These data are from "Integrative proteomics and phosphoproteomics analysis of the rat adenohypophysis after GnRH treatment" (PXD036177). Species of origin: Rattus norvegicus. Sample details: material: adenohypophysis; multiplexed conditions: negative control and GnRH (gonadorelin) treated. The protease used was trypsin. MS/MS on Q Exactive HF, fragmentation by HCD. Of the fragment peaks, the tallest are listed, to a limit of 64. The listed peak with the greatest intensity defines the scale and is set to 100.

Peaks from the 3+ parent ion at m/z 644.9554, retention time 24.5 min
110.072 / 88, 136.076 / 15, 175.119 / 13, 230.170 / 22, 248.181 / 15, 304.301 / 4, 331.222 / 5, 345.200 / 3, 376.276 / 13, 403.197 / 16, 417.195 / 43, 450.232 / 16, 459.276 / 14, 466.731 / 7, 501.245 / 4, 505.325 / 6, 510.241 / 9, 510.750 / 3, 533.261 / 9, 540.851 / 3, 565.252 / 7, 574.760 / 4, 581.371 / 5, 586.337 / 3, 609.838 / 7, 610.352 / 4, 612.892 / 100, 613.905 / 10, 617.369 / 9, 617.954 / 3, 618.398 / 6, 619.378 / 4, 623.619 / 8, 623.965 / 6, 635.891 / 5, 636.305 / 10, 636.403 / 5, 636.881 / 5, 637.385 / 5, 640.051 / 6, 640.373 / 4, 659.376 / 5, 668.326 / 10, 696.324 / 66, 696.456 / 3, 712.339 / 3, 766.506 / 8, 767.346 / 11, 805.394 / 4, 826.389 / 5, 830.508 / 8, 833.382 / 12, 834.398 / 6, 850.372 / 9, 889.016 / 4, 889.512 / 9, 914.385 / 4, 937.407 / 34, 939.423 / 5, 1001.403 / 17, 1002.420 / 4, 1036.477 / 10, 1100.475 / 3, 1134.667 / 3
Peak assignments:
- 175.119: y1
- 450.232: y4
- 565.252: y5
- 636.305: y6
- 767.346: y7
- 914.385: y8
- 1001.403: y9
- 1100.475: y10
- 345.200: b1
- 533.261: b3
- 696.324: b4
- 833.382: b5
- 417.195: b5^2
- 466.731: b6^2
- 510.241: b7^2
- 850.372: y8-CH4SO
- 937.407: y9-CH4SO
- 1036.477: y10-CH4SO
- 501.245: b7-H2O^2
- 574.760: b8-H2O^2
- 668.326: a4
- 805.394: a5
- 623.619: precursor-CH4SO^3
- 110.072: imm. H
- 136.076: imm. Y
- 230.170: intact tag
Sequences that fit: {"[TMT6plex]-DMGYHVSM[Oxidation]MADSTSR": "90%", "[TMT6plex]-DMGYHVSMM[Oxidation]ADSTSR": "10%"}
Same sequence; the site is what is uncertain.
Elemental formula: C75[13C]4H126N21[15N]O28S3; Precursor mass error: +3.4 ppm; Bond coverage: 11 of 14; From protein: V-type proton ATPase catalytic subunit A (Atp6v1a, A0A1W2Q641); Organism: Rattus norvegicus; Measured neutral mass: 1931.844 Da; Stretches of unproven order: M2-G3, S12-S14